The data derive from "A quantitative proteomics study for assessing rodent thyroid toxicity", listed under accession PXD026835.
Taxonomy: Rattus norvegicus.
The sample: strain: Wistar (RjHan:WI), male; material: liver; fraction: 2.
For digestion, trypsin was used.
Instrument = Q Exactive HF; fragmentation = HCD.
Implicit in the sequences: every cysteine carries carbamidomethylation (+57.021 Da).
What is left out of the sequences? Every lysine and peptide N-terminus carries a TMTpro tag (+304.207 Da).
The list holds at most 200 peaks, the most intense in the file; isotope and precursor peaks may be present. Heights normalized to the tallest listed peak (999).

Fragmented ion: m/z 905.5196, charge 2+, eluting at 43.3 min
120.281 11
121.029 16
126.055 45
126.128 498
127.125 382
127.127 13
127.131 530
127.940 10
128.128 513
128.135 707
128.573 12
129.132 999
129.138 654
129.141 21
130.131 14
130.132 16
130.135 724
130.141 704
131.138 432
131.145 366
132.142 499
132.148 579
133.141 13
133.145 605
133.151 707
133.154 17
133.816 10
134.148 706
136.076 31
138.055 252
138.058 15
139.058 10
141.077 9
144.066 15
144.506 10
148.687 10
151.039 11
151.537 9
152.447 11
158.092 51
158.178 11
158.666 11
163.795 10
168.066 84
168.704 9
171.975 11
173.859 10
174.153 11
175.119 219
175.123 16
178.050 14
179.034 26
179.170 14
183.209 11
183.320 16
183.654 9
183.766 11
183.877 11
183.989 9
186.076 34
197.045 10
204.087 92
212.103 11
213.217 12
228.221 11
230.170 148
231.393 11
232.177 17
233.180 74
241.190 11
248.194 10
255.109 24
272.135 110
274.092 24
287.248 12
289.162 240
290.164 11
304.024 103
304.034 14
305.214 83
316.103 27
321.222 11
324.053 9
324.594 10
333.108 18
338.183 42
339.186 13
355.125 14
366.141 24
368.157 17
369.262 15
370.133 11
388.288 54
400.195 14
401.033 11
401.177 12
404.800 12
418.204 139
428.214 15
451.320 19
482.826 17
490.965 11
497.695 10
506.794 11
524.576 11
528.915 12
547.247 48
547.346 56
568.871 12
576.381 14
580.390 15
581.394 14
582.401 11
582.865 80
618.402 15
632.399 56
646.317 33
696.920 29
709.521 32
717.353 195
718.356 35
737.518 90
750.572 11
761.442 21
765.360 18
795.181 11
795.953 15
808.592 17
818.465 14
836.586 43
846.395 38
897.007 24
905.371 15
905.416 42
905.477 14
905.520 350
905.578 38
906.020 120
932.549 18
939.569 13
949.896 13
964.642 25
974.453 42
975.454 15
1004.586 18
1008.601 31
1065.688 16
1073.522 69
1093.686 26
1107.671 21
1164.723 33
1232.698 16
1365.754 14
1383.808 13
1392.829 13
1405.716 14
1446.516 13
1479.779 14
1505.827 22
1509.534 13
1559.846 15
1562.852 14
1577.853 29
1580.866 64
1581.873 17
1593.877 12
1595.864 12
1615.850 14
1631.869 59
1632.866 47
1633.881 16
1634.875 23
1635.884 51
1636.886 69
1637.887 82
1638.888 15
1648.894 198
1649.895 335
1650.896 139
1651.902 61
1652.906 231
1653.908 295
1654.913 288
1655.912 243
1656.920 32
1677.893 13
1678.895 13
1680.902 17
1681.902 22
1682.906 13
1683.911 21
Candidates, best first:
1. KVQEAVEENR, 0.99
PTMs: only the fixed ones
Molecular formula: C65[13C]14H134N18[15N]4O25
Intensity explained: 72%
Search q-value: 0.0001
From protein: Glycerol kinase (Gk, Q63060)
Position in protein: 163-172
Order not fixed by the main ion series: none
Marked peaks: 126.13 tag reporter, 127.13 tag reporter, 127.13 tag reporter, 127.13 tag reporter, 128.13 tag reporter, 128.14 tag reporter, 129.13 tag reporter, 129.14 tag reporter, 129.14 tag reporter, 130.13 tag reporter, 130.13 tag reporter, 130.14 tag reporter, 130.14 tag reporter, 131.14 tag reporter, 131.15 tag reporter, 132.14 tag reporter, 132.15 tag reporter, 133.14 tag reporter, 133.15 tag reporter, 133.15 tag reporter, 133.15 tag reporter, 134.15 tag reporter, 158.09 y1-NH3, 175.12 y1, 272.14 y2-NH3, 289.16 y2, 290.16 y2 isotope, 305.21 intact tag, 400.20 y3-H2O, 401.18 y3-NH3, 418.20 y3, 428.21 internal VQEA, 547.25 y4, 582.87 b5²⁺, 632.40 b6²⁺, 646.32 y5, 696.92 b7²⁺, 709.52 a1, 717.35 y6, 718.36 y6 isotope, 737.52 b1, 761.44 b8²⁺, 808.59 a2, 818.47 b9²⁺, 836.59 b2, 846.40 y7, 897.01 parent-NH3²⁺, 905.52 parent²⁺, 906.02 parent²⁺ isotope, 964.64 b3, 974.45 y8, 975.45 y8 isotope, 1065.69 a4, 1073.52 y9, 1093.69 b4, 1164.72 b5, 1392.83 b7